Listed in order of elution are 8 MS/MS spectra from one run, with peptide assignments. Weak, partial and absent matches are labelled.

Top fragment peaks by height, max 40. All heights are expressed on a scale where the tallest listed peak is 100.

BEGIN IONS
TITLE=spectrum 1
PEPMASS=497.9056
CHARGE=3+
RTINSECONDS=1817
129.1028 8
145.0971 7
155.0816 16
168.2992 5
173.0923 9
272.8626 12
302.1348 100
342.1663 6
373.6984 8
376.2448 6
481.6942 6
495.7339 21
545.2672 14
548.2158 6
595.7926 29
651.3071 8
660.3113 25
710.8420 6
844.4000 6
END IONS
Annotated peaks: 373.6984 (y7²⁺); 495.7339 (y9²⁺ +ED); 545.2672 (y10²⁺ +V); 595.7926 (y11²⁺ +T); 660.3113 (y12²⁺ +Q[Deamidated]); 710.8420 (y13²⁺ +T); 173.0923 (b2 +AT); 302.1348 (b3 +Q[Deamidated]); 651.3071 (y12-H2O²⁺); 155.0816 (b2-H2O); 145.0971 (a2)
First choice: ATQ[Deamidated]TVEDSSRSGPR - high, 90%

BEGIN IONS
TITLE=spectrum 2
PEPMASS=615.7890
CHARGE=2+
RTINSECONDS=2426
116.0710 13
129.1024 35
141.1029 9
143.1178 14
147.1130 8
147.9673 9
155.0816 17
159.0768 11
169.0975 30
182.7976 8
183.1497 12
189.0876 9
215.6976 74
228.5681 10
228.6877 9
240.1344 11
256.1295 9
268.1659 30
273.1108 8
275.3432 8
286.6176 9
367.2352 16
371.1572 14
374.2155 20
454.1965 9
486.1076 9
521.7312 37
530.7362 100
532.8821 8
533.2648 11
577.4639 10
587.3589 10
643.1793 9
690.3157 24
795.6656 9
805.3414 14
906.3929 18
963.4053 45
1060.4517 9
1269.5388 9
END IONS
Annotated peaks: 374.2155 (y3 +QAR); 690.3157 (y6 +NSD); 805.3414 (y7 +D); 906.3929 (y8 +T); 963.4053 (y9 +G); 1060.4517 (y10 +P); 530.7362 (y10²⁺); 268.1659 (b3 +GLP); 521.7312 (y10-H2O²⁺); 143.1178 (a2); 155.0816 (PG internal); 159.0768 (GT internal); 256.1295 (PGT internal); 371.1572 (PGTD internal)
First choice: GLPGTDNSDQAR - very high, 99%

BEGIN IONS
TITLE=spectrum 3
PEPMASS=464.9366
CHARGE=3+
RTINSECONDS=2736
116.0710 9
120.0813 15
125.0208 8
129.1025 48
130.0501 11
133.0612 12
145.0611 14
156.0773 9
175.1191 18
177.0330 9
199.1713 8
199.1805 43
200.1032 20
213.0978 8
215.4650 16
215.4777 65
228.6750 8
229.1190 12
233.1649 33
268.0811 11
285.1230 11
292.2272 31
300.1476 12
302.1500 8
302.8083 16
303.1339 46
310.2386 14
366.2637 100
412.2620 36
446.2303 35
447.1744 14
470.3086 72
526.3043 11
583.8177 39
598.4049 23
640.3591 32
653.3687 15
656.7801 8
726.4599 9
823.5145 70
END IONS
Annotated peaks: 175.1191 (y1 +R); 470.3086 (y4 +PVV); 598.4049 (y5 +K); 726.4599 (y6 +Q); 823.5145 (y7 +P); 412.2620 (y7²⁺); 526.3043 (y9²⁺ +NN); 583.8177 (y10²⁺ +D); 640.3591 (y11²⁺ +L); 199.1805 (a2)
First choice: ILDNNPQKPVVR - very high, 99%

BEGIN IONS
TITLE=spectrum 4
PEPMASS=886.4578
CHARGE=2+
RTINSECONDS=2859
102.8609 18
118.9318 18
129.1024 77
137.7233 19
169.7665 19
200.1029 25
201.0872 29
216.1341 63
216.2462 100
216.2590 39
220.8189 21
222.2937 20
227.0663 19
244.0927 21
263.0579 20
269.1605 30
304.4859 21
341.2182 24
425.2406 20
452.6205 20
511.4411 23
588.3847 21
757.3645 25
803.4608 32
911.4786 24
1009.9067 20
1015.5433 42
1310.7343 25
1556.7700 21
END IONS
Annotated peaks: 757.3645 (y7); 1556.7700 (y15); 216.1341 (b2 +SK); 803.4608 (b8); 1015.5433 (b10 +PD); 1310.7343 (b13 +PVV); 200.1029 (y2-H2O); 201.0872 (y2-NH3); 269.1605 (b3-H2O); 425.2406 (PVVE internal)
First choice: SKALSTSKPDPVVEDQA - high, 90%

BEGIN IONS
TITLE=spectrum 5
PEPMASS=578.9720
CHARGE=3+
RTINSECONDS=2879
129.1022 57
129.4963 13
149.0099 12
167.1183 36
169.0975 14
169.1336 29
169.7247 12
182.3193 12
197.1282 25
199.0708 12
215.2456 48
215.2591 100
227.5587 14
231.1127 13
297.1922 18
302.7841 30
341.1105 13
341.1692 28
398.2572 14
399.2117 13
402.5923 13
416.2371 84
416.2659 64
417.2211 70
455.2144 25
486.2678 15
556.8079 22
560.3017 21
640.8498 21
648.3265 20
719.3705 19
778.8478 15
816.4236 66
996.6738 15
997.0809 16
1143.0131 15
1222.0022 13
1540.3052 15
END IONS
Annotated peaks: 648.3265 (y6); 719.3705 (y7 +A); 816.4236 (y8 +P); 556.8079 (y11²⁺ +PAK); 640.8498 (y13²⁺ +PA); 197.1282 (b2 +PV); 455.2144 (b4 +EE); 169.1336 (a2); 297.1922 (PAK internal)
First choice: PVEEPAPAKPASASLDR - high, 90%

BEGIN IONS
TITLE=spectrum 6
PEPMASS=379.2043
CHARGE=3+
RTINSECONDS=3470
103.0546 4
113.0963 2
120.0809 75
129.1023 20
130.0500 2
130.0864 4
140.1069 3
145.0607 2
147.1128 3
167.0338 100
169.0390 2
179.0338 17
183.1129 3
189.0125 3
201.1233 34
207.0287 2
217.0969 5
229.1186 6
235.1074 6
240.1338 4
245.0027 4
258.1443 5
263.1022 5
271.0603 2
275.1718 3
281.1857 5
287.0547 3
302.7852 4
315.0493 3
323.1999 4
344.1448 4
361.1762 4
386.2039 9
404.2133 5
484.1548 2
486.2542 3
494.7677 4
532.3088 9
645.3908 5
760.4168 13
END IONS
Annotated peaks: 147.1128 (y1 +K); 275.1718 (y2 +Q); 404.2133 (y3 +E); 532.3088 (y4 +K); 645.3908 (y5 +I); 323.1999 (y5²⁺); 760.4168 (y6 +D); 494.7677 (y8²⁺ +DI); 263.1022 (b2 +FD); 129.1023 (y1-H2O); 130.0864 (y1-NH3); 258.1443 (y2-NH3); 386.2039 (y3-H2O); 235.1074 (a2); 344.1448 (DID internal); 486.2542 (DIKE internal); 120.0809 (Imm-F)
First choice: FDIDIKEQK - very high, 99%

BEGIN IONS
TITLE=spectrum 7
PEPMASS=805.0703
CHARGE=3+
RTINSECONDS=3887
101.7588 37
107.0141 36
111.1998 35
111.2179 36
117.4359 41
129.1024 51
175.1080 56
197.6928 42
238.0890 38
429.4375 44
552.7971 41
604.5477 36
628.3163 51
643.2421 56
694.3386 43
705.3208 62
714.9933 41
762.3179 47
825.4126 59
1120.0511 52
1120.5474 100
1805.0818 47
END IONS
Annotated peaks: 705.3208 (y6)
First choice: KIVEGDHVKTVEEENQGVMDR as its M+1 isotope - low, 50%

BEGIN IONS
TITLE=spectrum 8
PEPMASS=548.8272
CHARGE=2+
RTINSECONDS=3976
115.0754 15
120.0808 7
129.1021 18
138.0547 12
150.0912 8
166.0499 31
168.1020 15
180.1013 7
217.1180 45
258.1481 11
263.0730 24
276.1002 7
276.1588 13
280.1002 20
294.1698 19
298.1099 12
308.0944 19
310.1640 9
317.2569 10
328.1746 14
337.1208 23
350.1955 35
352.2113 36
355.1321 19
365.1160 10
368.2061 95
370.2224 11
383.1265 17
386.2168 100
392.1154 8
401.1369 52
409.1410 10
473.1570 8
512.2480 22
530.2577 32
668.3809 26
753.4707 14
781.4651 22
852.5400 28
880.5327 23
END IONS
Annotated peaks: 217.1180 (y2 +PT); 370.2224 (b4); 668.3809 (b7 +ALN); 781.4651 (b8 +I); 880.5327 (b9 +V); 352.2113 (b4-H2O); 753.4707 (a8); 852.5400 (a9)
First choice: ARAAALNIVPT - moderate, 65%

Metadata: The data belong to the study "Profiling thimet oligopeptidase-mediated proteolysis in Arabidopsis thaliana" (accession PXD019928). Sample species: Arabidopsis thaliana. Sample details: strain: Col-0; material: leaf (rosette); time: 6 weeks; extract: TCA/acetone extract, SCX peptide enrichment. Digestion enzyme: trypsin. Spectra were acquired on Q Exactive HF-X.